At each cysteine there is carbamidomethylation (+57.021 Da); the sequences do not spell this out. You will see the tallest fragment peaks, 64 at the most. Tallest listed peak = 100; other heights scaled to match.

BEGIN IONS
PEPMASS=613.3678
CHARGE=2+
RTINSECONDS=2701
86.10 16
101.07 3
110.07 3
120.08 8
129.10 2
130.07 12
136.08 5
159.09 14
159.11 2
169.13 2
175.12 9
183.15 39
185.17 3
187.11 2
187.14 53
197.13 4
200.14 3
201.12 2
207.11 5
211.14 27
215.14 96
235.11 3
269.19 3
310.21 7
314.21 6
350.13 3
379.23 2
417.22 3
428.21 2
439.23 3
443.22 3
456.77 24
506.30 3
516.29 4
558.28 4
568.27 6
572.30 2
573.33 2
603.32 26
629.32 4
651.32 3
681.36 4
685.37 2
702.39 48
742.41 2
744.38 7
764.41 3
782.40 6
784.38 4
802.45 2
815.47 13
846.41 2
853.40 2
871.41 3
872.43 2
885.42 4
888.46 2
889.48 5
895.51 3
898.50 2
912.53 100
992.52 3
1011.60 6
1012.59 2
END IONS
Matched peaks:
- y1, 175.12
- y3, 417.22
- y4, 516.29
- y5, 603.32
- y6, 702.39
- y7, 815.47
- y8, 912.53
- y8++, 456.77
- y9, 1011.60
- y9++, 506.30
- b2, 215.14
- b3, 314.21
- y6-NH3, 685.37
- b2-H2O, 197.13
- a2, 187.14
- VS-CO internal, 159.11
- PI-CO internal, 183.15
- VS internal, 187.11
- PI internal, 211.14
- LVP internal, 310.21
- L/I immonium, 86.10
- Q immonium, 101.07
Possible identities: {"TLVPIVSVQNR": "almost certain"}
PTMs: none
Monoisotopic mass: 1224.7190 Da
Precursor mass error: +1.7 ppm
Intensity explained: 76%
Backbone bonds with an ion: 8 of 10
Species: Frankia alni
Observed mass: 1224.721 Da
Residues whose order the peaks leave open: T1-L2, Q9-N10

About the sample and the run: The sample material stems from Frankia alni ACN14a. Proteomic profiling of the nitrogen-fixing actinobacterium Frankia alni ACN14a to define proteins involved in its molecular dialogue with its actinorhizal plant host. Sample conditions: strain: ACN14a. Digestion was done with trypsin. Spectrometer: Q Exactive.